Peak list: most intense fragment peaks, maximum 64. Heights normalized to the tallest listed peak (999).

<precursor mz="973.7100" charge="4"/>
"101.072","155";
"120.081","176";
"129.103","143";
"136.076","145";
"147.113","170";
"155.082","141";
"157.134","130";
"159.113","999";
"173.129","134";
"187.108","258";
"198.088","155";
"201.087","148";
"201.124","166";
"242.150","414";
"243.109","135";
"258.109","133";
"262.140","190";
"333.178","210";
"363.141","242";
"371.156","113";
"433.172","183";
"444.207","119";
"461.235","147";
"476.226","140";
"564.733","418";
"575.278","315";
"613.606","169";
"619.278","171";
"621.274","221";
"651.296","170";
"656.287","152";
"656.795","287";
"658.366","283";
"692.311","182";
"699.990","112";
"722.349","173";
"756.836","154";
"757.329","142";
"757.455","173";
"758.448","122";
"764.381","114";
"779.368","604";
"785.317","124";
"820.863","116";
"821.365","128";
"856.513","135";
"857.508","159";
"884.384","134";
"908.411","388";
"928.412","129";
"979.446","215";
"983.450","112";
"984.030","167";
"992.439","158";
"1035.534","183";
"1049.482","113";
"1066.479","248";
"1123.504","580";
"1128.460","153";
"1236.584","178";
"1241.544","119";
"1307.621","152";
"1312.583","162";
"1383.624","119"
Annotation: imm. Q = 101.072, imm. F = 120.081, y1-18 = 129.103, imm. Y = 136.076, y1 = 147.113, internal-PG = 155.082, a2 = 159.113, internal-SI-28 = 173.129, b2 = 187.108, internal-AE = 201.087, internal-SI = 201.124, internal-QI = 242.150, internal-NQ = 243.109, internal-EQ = 258.109, y2 = 262.140, y3 = 333.178, internal-PGYD = 433.172, y4-17 = 444.207, y4 = 461.235, y5 = 575.278, b6 = 619.278, y6 = 722.349, y7 = 779.368, y8 = 908.411, y9 = 979.446, y10 = 1066.479, y11 = 1123.504, y12 = 1236.584, y13 = 1307.621
Candidate sequences: {"SVPGYDASGHVEDLAAEQN(deam)TQITSIAIGSAEGFNQADK": "40%", "SVPGYDASGHVEDLAAEQ(deam)NTQITSIAIGSAEGFNQADK": "25%", "SVPGYDASGHVEDLAAEQNTQ(deam)ITSIAIGSAEGFNQADK": "25%"}
Protein match: Cytoplasmic dynein 1 heavy chain 1 (DYNC1H1, Q14204); Protein positions: 4045-4082; Neutral mass: 3890.811 Da

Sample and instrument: The sample derives from Homo sapiens. Experimental condition: strain: HUVEC (primary human umbilical vein endothelial cells); material: endothelial cells; treatment: interleukin 1-beta; extract: cytoplasmic fraction; method: Q Exactive, data-dependent acquisition, label-free. Fragmentation method: HCD.